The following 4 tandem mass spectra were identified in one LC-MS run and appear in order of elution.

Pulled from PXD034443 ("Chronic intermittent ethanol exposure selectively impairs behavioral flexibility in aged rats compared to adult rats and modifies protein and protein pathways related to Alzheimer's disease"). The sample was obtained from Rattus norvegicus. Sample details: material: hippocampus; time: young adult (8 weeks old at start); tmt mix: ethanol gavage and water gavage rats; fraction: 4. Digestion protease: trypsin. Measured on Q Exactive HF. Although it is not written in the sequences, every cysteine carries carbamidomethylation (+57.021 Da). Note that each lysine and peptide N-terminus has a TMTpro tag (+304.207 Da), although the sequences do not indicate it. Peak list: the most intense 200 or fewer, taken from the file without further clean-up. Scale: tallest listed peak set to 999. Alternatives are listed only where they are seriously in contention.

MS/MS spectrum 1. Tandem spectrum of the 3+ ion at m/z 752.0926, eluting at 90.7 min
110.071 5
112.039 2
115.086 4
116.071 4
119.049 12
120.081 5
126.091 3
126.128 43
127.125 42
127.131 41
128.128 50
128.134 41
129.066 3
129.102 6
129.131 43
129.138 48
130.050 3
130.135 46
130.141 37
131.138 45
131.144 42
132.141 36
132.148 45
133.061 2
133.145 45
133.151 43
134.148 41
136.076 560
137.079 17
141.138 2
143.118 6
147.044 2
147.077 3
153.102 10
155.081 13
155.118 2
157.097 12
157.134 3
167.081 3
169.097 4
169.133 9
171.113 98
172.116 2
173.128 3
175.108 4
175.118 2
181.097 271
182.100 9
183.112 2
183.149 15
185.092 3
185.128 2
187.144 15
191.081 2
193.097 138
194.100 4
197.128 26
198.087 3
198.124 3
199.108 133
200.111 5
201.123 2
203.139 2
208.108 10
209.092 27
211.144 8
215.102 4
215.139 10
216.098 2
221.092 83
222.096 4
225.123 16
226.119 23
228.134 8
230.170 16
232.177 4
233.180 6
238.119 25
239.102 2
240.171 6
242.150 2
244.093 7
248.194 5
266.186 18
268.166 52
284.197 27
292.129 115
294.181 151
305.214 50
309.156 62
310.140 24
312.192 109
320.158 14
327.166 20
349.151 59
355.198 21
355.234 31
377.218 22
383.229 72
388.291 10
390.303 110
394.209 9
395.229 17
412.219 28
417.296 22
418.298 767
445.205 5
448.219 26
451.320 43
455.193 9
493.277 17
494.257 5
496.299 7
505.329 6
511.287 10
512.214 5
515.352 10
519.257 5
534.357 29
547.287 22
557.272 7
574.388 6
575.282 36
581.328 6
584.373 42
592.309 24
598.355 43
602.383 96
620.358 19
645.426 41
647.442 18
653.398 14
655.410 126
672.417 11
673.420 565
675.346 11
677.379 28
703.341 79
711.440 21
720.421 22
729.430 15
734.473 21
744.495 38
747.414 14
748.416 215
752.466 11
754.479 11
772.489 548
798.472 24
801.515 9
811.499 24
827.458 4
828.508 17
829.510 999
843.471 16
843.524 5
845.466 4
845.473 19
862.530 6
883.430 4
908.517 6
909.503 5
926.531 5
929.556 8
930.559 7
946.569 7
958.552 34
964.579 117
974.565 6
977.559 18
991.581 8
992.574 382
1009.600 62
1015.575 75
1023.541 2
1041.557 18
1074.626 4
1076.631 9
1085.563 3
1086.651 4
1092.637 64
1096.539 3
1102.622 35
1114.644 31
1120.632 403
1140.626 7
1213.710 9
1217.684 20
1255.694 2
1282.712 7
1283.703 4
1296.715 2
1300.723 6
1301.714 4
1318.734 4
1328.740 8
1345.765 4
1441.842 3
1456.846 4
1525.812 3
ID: SLDGAPIGVVDQSLM[+15.9949]K - probable
Peak identities: b5 = 748.416, b8 = 1015.575, reporter = 128.128, intact tag = 305.214, reporter = 129.138, reporter = 130.135, reporter = 131.138, reporter = 132.148, reporter = 133.145, reporter = 129.131, y1 = 451.320, y2 = 598.355, reporter = 126.128, reporter = 133.151, reporter = 131.144, reporter = 127.125, reporter = 134.148, reporter = 128.134, reporter = 127.131, reporter = 130.141, reporter = 132.141, b7 = 958.552, b9 = 1114.644, y2-CH4SO = 534.357, b4 = 677.379, y4 = 798.472, a5 = 720.421, y4-CH4SO = 734.473, y3 = 711.440, b6 = 845.473, b3 = 620.358, y3-CH4SO = 647.442, y6 = 1041.557, y6-CH4SO = 977.559, y7-CH4SO = 1076.631, b10 = 1213.710, b11 = 1328.740, a7 = 930.559, y7 = 1140.626, b2 = 505.329, y2-NH3 = 581.328, y5-H2O = 908.517, y5-CH4SO = 862.530, y5-NH3 = 909.503, y5 = 926.531, a9 = 1086.651, b6-H2O = 827.458, b13-H2O = 1525.812, y9 = 1296.715, y6-H2O = 1023.541

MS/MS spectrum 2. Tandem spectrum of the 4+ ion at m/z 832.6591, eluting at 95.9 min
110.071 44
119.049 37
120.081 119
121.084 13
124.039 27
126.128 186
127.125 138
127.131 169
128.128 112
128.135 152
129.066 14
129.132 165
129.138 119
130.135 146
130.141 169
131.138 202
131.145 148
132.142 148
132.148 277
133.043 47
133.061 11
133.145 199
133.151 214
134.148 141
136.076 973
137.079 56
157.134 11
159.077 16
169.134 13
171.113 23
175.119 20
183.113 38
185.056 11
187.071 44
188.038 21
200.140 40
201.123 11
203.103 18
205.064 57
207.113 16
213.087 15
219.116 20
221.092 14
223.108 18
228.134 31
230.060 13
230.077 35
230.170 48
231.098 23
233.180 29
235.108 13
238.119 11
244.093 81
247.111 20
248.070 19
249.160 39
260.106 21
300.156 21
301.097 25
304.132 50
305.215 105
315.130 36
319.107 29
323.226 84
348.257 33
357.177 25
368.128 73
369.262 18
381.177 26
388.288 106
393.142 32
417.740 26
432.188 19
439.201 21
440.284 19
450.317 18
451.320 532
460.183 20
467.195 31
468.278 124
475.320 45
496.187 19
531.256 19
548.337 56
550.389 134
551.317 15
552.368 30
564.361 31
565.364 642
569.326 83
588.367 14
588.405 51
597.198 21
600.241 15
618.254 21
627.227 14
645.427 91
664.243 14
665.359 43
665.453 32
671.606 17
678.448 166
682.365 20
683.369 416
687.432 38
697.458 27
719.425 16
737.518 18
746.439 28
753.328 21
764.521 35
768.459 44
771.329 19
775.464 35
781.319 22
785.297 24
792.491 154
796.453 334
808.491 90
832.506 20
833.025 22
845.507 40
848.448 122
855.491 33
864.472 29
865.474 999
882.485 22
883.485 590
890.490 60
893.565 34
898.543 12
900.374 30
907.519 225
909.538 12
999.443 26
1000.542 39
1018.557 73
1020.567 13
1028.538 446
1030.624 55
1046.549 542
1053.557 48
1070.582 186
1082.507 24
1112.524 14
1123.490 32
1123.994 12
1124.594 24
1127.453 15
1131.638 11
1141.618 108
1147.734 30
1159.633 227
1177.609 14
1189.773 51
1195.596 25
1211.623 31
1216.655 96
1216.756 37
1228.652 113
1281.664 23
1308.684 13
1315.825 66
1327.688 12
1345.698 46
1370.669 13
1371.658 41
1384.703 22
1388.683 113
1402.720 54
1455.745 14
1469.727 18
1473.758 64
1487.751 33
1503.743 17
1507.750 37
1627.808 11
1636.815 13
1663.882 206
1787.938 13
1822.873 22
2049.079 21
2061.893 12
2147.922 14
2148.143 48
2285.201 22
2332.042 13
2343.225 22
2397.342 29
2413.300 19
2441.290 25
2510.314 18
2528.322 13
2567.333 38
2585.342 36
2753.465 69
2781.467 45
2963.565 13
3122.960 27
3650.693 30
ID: YTNLSYIGEGAYGM[+15.9949]VCSAYDNLNK - confident
Peak identities: b5-H2O = 865.474, Imm-Y = 136.076, y2 = 565.364, b5 = 883.485, b6 = 1046.549, y1 = 451.320, b6-H2O = 1028.538, b3 = 683.369, b4 = 796.453, reporter = 132.148, b7 = 1159.633, y5 = 907.519, reporter = 133.151, reporter = 131.138, reporter = 133.145, reporter = 126.128, y6 = 1070.582, reporter = 130.141, reporter = 127.131, y3 = 678.448, reporter = 129.132, y4 = 792.491, reporter = 128.135, reporter = 131.145, reporter = 132.142, reporter = 130.135, reporter = 134.148, reporter = 127.125, b1 = 468.278, reporter = 129.138, y8 = 1228.652, y9 = 1388.683, reporter = 128.128, y7 = 1141.618, intact tag = 305.215, b8 = 1216.655, b2 = 569.326, internal GEG = 244.093, a6 = 1018.557, internal YGM[+15.9949] = 368.128, b11 = 1473.758, y5-NH3 = 890.490, internal GM[+15.9949] = 205.064, Imm-Y iso1 = 137.079, y2-NH3 = 548.337, b10 = 1402.720, internal GM[+15.9949]V = 304.132, y6-NH3 = 1053.557, Imm-C(cam) = 133.043, b9 = 1345.698, a4 = 768.459, internal GE = 187.071, b3-H2O = 665.359, y9-NH3 = 1371.658, internal NL-CO = 200.140, internal LS-H2O = 183.113, internal GEGA = 315.130, internal DN = 230.077, y4-NH3 = 775.464, a5 = 855.491, y10 = 1487.751, internal YDN = 393.142, y8-NH3 = 1211.623, internal YGM[+15.9949]V = 467.195, internal NL = 228.134, internal CSA = 319.107, internal CSA-H2O = 301.097, internal IGEG = 357.177, y7-NH3 = 1124.594, internal IG = 171.113, b14-H2O = 1822.873, b10-H2O = 1384.703, internal VC = 260.106, internal IGE = 300.156, internal M[+15.9949]V = 247.111, internal M[+15.9949]V-CO = 219.116, internal CS = 248.070, a1 = 440.284, y10-H2O = 1469.727, internal SA = 159.077, internal AY-CO = 207.113, b2-H2O = 551.317, internal YG = 221.092, internal GA = 129.066, b11-H2O = 1455.745, y9-H2O = 1370.669, internal CS-H2O = 230.060, b12 = 1636.815, internal AY = 235.108, b9-H2O = 1327.688, a7 = 1131.638, y12-CH4SO = 1627.808, internal LS = 201.123

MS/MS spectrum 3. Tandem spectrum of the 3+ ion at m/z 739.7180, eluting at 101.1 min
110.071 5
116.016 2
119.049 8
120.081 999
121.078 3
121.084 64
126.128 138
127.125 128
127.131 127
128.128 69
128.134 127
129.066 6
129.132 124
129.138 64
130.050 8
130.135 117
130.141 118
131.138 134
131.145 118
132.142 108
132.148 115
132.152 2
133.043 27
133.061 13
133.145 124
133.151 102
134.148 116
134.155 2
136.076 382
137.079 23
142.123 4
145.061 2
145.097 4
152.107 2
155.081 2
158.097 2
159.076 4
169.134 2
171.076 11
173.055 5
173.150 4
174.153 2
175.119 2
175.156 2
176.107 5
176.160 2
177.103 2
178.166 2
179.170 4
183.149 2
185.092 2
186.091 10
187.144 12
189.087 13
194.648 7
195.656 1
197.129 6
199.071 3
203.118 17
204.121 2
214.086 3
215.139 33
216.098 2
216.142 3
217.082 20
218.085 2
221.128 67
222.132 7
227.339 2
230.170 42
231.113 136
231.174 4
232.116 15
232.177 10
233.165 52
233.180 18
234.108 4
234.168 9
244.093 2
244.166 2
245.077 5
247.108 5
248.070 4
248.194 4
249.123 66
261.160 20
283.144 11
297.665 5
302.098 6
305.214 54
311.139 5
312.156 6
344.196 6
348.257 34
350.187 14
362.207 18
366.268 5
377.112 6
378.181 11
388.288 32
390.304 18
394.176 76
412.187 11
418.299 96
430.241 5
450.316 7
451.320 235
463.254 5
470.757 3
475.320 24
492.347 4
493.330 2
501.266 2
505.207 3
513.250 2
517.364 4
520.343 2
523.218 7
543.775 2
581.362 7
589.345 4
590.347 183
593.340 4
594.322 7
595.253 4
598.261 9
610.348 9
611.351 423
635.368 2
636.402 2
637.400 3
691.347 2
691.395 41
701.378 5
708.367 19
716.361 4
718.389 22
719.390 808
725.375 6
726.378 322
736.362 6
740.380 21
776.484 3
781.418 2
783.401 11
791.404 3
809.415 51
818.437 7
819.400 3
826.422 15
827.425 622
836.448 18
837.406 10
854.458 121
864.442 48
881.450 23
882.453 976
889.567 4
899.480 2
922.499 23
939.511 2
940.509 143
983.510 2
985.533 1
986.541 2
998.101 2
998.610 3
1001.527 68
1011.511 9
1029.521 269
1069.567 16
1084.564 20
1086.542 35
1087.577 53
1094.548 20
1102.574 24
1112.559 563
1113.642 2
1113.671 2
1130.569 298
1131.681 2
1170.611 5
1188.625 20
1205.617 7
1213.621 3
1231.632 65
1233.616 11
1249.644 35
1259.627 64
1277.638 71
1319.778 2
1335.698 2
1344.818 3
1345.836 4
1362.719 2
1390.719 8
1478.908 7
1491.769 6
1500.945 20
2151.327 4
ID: IGDEYFTFITDCK - confident
Peak identities: Imm-F = 120.081, b5 = 882.453, b4 = 719.390, y4 = 827.425, b7-H2O = 1112.559, y2 = 611.351, Imm-Y = 136.076, y3 = 726.378, b7 = 1130.569, b6 = 1029.521, y1 = 451.320, b3 = 590.347, y5 = 940.509, reporter = 126.128, internal FT-H2O = 231.113, reporter = 131.138, reporter = 127.125, reporter = 127.131, reporter = 128.134, reporter = 133.145, reporter = 129.132, a5 = 854.458, reporter = 130.141, reporter = 131.145, reporter = 130.135, reporter = 134.148, reporter = 132.148, reporter = 132.142, reporter = 133.151, b1 = 418.299, internal YFT-H2O = 394.176, b8 = 1277.638, reporter = 128.128, a6 = 1001.527, internal FT-CO = 221.128, internal FT = 249.123, Imm-F iso1 = 121.084, b8-H2O = 1259.627, reporter = 129.138, intact tag = 305.214, y6 = 1087.577, internal FI-CO = 233.165, y4-H2O = 809.415, b5-H2O = 864.442, a4 = 691.395, a8 = 1249.644, internal IT = 215.139, Imm-C(cam) = 133.043, b2 = 475.320, a7 = 1102.574, Imm-Y iso1 = 137.079, y5-H2O = 922.499, y7 = 1188.625, internal FI = 261.160, internal TD = 217.082, y3-H2O = 708.367, internal TFI = 362.207, a1 = 390.304, y6-H2O = 1069.567, internal FT-H2O iso1 = 232.116, internal TD-CO = 189.087, internal IT-CO = 187.144, internal YF-CO = 283.144, internal YFT = 412.187, b6-H2O = 1011.511, internal FI-CO iso1 = 234.168, b9 = 1390.719, internal FT-CO iso1 = 222.132, y2-NH3 = 594.322, internal IT-H2O = 197.129, internal GDE = 302.098, b10 = 1491.769, internal TFI-H2O = 344.196, internal TDC = 377.112, b4-H2O = 701.378, y7-H2O = 1170.611, internal DE = 245.077, internal YF = 311.139, internal GD = 173.055, internal TFIT = 463.254, y2-NH3(2+) = 297.665, y2-H2O = 593.340, y5(2+) = 470.757, internal TD-H2O = 199.071, internal IT iso1 = 216.142, internal TD iso1 = 218.085, a9 = 1362.719, reporter = 134.155, reporter = 132.152, y8 = 1335.698, internal GD-CO = 145.061

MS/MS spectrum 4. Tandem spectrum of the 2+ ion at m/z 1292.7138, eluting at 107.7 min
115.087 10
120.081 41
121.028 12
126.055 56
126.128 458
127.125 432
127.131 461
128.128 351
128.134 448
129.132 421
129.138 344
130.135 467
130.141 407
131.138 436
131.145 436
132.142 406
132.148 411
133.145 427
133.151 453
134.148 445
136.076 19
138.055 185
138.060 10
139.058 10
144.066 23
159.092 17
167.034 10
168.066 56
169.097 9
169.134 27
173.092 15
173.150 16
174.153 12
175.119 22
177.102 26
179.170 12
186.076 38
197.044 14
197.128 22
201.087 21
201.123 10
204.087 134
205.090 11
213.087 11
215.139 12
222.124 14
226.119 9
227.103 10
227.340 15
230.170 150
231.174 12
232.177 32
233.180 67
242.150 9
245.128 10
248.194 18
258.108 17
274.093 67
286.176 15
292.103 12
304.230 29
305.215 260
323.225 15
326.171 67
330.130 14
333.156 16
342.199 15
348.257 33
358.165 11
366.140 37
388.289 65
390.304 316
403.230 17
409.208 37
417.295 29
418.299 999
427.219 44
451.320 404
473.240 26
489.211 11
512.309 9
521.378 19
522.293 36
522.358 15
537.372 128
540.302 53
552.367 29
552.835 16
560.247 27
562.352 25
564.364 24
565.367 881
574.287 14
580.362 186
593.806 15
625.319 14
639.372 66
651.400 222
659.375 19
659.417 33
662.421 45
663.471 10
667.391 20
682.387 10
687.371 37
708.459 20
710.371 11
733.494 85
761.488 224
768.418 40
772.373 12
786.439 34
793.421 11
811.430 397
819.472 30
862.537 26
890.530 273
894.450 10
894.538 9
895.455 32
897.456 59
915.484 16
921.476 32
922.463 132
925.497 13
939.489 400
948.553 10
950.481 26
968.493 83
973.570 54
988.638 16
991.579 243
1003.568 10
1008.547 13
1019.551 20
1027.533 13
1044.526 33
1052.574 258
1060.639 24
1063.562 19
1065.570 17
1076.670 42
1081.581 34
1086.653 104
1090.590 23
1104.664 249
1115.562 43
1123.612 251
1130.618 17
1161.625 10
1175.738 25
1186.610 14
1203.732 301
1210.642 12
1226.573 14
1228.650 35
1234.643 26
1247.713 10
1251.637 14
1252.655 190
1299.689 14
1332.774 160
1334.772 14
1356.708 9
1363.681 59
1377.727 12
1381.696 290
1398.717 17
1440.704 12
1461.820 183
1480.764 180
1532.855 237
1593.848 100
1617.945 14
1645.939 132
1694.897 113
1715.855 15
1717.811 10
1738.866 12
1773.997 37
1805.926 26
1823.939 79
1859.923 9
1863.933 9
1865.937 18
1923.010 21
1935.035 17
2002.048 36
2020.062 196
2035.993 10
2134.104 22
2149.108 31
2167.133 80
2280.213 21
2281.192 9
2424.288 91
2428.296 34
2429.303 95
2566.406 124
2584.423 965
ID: IFPVETLVEEAIQCAEK - confident
Peak identities: b1 = 418.299, precursor = 2584.423, b2 = 565.367, reporter = 130.135, reporter = 127.131, reporter = 126.128, reporter = 133.151, reporter = 128.134, reporter = 134.148, reporter = 131.138, reporter = 131.145, reporter = 127.125, reporter = 133.145, reporter = 129.132, reporter = 132.148, reporter = 130.141, reporter = 132.142, y1 = 451.320, y5 = 939.489, y4 = 811.430, reporter = 128.128, reporter = 129.138, a1 = 390.304, b8 = 1203.732, y9 = 1381.696, b5 = 890.530, intact tag = 305.215, y6 = 1052.574, y7 = 1123.612, b7 = 1104.664, b6 = 991.579, b11 = 1532.855, b4 = 761.488, y3 = 651.400, y15 = 2020.062, y8 = 1252.655, y2 = 580.362, b10 = 1461.820, y10 = 1480.764, b9 = 1332.774, b12 = 1645.939, y5-NH3 = 922.463, a2 = 537.372, y12 = 1694.897, b7-H2O = 1086.653, y11 = 1593.848, a4 = 733.494, y16 = 2167.133, y13 = 1823.939, internal PVE = 326.171, internal PVETLV = 639.372, y9-H2O = 1363.681, b6-H2O = 973.570, internal PVETL = 540.302, b3 = 662.421, internal PVET = 427.219, a7 = 1076.670, Imm-F = 120.081, b13 = 1773.997, y15-H2O = 2002.048, y5-H2O = 921.476, y16-H2O = 2149.108, internal PV-CO = 169.134, y13-H2O = 1805.926, internal FPVE = 473.240, y8-H2O = 1234.643, a5 = 862.537, y2-H2O = 562.352, a8 = 1175.738, internal PV = 197.128, b16 = 2134.104, y14 = 1923.010, internal EA = 201.087, internal EA-CO = 173.092, a12 = 1617.945, internal EEA = 330.130, internal TL = 215.139, y4-H2O = 793.421, internal FP = 245.128, internal IQ = 242.150